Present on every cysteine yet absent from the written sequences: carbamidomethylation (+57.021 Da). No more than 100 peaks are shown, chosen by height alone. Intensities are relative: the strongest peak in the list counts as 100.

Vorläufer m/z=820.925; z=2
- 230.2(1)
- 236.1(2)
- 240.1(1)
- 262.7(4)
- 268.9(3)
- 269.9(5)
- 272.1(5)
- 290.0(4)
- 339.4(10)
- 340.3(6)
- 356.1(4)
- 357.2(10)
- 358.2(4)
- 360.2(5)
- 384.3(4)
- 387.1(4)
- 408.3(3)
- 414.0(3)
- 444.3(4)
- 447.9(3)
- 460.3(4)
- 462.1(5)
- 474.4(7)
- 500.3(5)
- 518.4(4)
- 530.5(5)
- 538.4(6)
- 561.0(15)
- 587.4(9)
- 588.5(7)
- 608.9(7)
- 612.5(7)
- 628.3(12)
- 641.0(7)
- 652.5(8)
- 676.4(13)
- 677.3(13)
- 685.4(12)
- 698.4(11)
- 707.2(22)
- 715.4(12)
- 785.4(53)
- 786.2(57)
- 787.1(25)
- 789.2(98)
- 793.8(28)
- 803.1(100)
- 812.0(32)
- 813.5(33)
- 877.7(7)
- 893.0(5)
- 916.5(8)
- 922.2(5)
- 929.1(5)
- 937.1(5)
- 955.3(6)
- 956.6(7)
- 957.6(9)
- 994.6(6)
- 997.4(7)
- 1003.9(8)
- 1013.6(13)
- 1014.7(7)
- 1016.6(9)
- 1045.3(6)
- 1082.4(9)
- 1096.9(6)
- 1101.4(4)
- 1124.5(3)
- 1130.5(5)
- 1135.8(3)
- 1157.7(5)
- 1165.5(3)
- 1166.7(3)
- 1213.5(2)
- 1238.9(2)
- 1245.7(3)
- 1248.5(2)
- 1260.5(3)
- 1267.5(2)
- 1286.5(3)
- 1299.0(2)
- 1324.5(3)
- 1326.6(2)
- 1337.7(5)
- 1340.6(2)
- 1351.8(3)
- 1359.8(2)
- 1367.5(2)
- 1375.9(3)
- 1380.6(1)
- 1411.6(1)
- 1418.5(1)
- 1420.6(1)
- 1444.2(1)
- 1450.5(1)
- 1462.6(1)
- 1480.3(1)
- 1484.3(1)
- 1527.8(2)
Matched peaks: y(4) (474.4) | y(5) (587.4) | y(7) (813.5) | y(9) (1013.6) | y(12) (1351.8) | y(12)^2+ (676.4) | b(2) (290.0) | b(3) (387.1) | b(4) (500.3) | b(5) (628.3) | b(6) (715.4) | b(2)-18 (272.1) | b(6)-17 or y(6)-18 (698.4) | precursor-18^2+ (812.0) | y(9) M+1 (1014.7)
Likeliest peptide: [+27.9949]-NM[+15.9949]PLQSIPEIGNRK, tentative, 40%
Precursor neutral mass: 1639.835 Da

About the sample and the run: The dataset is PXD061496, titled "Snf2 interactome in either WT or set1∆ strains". Material from Saccharomyces cerevisiae was analysed. Experimental condition: material: Snf2-GFP affinity purification; extract: GFP nanobody pull-down, in-gel trypsin digest. The peptides result from digestion with trypsin. MS used: Orbitrap Fusion. Fragment masses are of low resolution, good to about 0.5 m/z.